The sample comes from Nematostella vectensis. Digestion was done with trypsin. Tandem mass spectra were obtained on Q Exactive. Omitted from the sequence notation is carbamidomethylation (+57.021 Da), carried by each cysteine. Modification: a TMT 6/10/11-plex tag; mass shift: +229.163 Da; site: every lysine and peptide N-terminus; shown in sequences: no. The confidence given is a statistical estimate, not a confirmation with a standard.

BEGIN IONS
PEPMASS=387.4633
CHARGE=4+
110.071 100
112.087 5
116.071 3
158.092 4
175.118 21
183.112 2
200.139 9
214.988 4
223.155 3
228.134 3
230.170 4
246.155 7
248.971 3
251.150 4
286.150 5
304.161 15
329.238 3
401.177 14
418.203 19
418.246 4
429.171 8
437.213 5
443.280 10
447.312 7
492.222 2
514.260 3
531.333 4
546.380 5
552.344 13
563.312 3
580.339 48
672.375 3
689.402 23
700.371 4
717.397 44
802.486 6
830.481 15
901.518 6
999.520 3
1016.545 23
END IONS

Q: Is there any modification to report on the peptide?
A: No, there is none to report.

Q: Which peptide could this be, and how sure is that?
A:
1) VNHHLADLNER: very high

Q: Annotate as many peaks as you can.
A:
y_1: 175.118
y_2: 304.161
y_3: 418.203
b_1: 329.238
b_2: 443.280
b_3: 580.339
b_4: 717.397
b_5: 830.481
b_6: 901.518
b_7: 1016.545
y_1-NH3: 158.092
y_2-H2O: 286.150
y_3-NH3: 401.177
y_4-NH3: 514.260
b_3-NH3: 563.312
b_4-NH3: 700.371
b_7-NH3: 999.520
a_3: 552.344
a_4: 689.402
a_5: 802.486
internal LN-CO: 200.139
internal HL-CO: 223.155
internal LN: 228.134
internal HL: 251.150
internal HLAD: 437.213
imm H: 110.071
imm R-NH3: 112.087
whole tag: 230.170

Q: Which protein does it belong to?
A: Uncharacterized protein (NEMVEDRAFT_v1g171362, A7SJR5), residues 886 to 896.

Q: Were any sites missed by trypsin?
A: None were missed.

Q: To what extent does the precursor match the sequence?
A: The computed m/z is 387.4626; the error is therefore +1.7 ppm.

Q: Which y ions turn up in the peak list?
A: y1, y2 and y3.